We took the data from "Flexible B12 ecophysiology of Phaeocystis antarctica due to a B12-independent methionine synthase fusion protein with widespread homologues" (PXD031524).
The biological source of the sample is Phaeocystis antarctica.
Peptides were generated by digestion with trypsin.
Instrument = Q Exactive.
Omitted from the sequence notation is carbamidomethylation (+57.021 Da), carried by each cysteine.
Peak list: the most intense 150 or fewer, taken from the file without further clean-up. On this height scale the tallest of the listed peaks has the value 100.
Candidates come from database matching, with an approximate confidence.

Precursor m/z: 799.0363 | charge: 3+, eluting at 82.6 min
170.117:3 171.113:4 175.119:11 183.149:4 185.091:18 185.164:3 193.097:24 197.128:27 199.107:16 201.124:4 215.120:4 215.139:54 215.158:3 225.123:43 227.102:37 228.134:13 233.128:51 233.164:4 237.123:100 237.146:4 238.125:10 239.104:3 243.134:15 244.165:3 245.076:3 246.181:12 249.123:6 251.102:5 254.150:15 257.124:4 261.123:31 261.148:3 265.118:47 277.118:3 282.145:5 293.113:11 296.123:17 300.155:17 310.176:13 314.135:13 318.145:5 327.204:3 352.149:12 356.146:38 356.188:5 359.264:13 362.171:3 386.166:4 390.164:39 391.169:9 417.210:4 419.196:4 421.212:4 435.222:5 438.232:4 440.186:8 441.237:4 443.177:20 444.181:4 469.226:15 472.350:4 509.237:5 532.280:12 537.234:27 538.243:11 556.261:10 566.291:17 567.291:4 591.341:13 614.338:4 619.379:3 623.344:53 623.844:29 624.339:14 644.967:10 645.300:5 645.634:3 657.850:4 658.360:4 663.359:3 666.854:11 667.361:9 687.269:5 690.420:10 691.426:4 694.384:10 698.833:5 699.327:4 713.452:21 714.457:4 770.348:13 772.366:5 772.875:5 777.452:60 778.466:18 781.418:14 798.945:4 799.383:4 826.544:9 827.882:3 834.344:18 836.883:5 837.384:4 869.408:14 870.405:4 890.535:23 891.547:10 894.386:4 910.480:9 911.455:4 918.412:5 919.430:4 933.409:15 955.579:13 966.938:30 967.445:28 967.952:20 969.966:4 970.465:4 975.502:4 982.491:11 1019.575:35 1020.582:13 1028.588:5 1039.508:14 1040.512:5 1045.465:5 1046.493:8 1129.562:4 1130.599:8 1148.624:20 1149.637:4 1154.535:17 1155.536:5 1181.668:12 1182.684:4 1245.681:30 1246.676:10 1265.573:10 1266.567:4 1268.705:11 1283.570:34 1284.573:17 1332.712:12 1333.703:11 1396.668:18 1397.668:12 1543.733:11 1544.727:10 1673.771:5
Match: ELGYPYEFIEDEESKGAQYK
Assignment confidence: very high, 99%
Intensity explained: 30%; Backbone bonds with an ion: 16 of 19; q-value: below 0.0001; Protein match: Uncharacterized protein (PANT1444_LOCUS8815, A0A7S0EL18); Precursor neutral mass: 2394.087 Da; Residues the ladder does not order: E1-L2, G16-A17, Y19-K20
Assignments: 215.14 -> a2 | 225.12 -> b2-H2O | 243.13 -> b2 | 257.12 -> int GAQ | 282.15 -> b3-H2O | 300.16 -> b3 | 310.18 -> y2 | 318.15 -> int GYP | 390.16 -> int PYE | 391.17 -> int PYE isotope | 421.21 -> y3-NH3 | 438.23 -> y3 | 537.23 -> int PYEF | 538.24 -> int PYEF isotope | 566.29 -> y5 | 567.29 -> y5 isotope | 694.38 -> y6 | 698.83 -> y12++ | 772.37 -> y13++ | 772.88 -> y13++ isotope | 781.42 -> y7 | 827.88 -> y14-H2O++ | 836.88 -> y14++ | 837.38 -> y14++ isotope | 910.48 -> y8 | 918.41 -> y15++ | 966.94 -> y16++ | 967.45 -> y16++ isotope | 967.95 -> y16++ 2nd isotope | 1039.51 -> y9 | 1040.51 -> y9 isotope | 1154.54 -> y10 | 1155.54 -> y10 isotope | 1265.57 -> y11-H2O | 1266.57 -> y11-H2O isotope | 1283.57 -> y11 | 1284.57 -> y11 isotope | 1396.67 -> y12 | 1397.67 -> y12 isotope | 1543.73 -> y13 | 1544.73 -> y13 isotope
Further peaks fit a co-eluting peptide: TYSPEEISAM(ox)ILVK, charge 2, m/z 798.91; its peaks: 246.18 -> y2 | 265.12 -> b2 | 352.15 -> b3 | 359.26 -> y3 | 472.35 -> y4 | 690.42 -> y6 | 777.45 -> y7 | 890.54 -> y8 | 1019.58 -> y9 | 1148.62 -> y10 | 1245.68 -> y11 | 1332.71 -> y12